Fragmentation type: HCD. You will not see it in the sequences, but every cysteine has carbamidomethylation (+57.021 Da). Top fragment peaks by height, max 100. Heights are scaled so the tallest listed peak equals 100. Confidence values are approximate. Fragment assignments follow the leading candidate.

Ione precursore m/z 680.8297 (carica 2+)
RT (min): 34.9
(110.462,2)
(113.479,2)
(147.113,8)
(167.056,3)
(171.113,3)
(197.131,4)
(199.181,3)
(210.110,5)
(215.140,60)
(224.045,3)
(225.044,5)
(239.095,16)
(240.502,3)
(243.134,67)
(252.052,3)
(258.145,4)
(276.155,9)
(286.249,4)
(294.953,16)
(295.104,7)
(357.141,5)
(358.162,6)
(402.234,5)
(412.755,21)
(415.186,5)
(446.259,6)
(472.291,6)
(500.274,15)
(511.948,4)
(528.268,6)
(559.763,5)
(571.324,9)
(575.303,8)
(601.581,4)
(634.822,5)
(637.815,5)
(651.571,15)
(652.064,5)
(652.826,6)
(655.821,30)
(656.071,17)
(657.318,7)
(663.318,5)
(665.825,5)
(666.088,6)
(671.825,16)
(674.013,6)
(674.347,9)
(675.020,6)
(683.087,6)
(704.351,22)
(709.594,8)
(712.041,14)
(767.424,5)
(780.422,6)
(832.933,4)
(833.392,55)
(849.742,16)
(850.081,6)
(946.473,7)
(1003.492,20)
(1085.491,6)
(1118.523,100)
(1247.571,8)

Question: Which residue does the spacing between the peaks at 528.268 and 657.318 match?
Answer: The gap is 129.050, which matches glutamate (E), residue mass 129.043.

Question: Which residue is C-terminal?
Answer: That is lysine (K).

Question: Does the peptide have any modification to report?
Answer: No, none.

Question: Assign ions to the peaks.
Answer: y1 147.113, int(GL) 171.113, a2 215.140, b2 243.134, y2-H2O 258.145, y2 276.155, b3 358.162, b4 415.186, y4 446.259, a5 500.274, b5 528.268, y10++ 559.763, y5 575.303, b6 657.318, parent-H2O++ 671.825, y6 704.351, y7 833.392, y8 946.473, y9 1003.492, b10 1085.491, y10 1118.523, y11 1247.571

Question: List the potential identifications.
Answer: LEDGLEEEAVEK [secure]